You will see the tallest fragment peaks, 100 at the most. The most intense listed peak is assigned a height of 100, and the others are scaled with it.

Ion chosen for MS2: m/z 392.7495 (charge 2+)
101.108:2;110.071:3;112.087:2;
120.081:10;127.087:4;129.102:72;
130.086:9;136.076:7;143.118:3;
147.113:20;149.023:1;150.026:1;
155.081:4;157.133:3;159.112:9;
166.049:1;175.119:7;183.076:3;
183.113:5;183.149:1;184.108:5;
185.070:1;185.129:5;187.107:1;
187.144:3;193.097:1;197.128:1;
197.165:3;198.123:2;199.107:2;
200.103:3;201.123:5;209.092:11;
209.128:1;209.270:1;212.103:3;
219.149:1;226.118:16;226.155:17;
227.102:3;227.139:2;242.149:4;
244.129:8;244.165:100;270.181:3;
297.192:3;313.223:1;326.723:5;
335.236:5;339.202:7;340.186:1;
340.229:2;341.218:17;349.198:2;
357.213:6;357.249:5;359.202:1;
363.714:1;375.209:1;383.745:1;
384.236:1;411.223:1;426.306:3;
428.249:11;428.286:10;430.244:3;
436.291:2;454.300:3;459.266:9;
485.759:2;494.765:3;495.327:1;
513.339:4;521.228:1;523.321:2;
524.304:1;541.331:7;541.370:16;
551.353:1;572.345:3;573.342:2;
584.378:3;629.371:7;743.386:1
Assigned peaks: 147.113 y1+ +K | 244.165 y2+ +P | 357.249 y3+ +I | 428.286 y4+ +A | 541.370 y5+ +L | 335.236 y6++ +K | 244.129 b2+ +DK | 357.213 b3+ +L | 428.249 b4+ +A | 541.331 b5+ +I | 129.102 y1-H2O+ | 130.086 y1-NH3+ | 226.155 y2-H2O+ | 227.139 y2-NH3+ | 326.723 y6-NH3++ | 226.118 b2-H2O+ | 227.102 b2-NH3+ | 339.202 b3-H2O+ | 340.186 b3-NH3+ | 411.223 b4-NH3+ | 523.321 b5-H2O+ | 524.304 b5-NH3+ | 513.339 a5+ | 383.745 prec-H2O++ | 384.236 prec-NH3++ | 157.133 LA-CO internal | 185.129 LA internal | 313.223 KLA internal | 426.306 KLAI internal | 101.108 imm. K
First choice: DKLAIPK
Confidence in the match: 99%
Modifications: none
Calculated mass: 783.4854 Da
Mass error: -1.3 ppm
Matched intensity: 66%
Bonds covered: 6 of 6
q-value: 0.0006
Protein match: cGMP-inhibited 3',5'-cyclic phosphodiesterase 3A (PDE3A, Q14432)
Measured neutral mass: 783.484 Da

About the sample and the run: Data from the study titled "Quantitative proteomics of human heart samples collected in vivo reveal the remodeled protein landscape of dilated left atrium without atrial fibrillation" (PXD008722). The sample was prepared from Homo sapiens. The sample: material: right atrium biopsy; clinical group: mitral valve regurgitation; fraction: 12. Proteins were cut into peptides with trypsin. The spectra come from Q Exactive, and fragmentation was by HCD.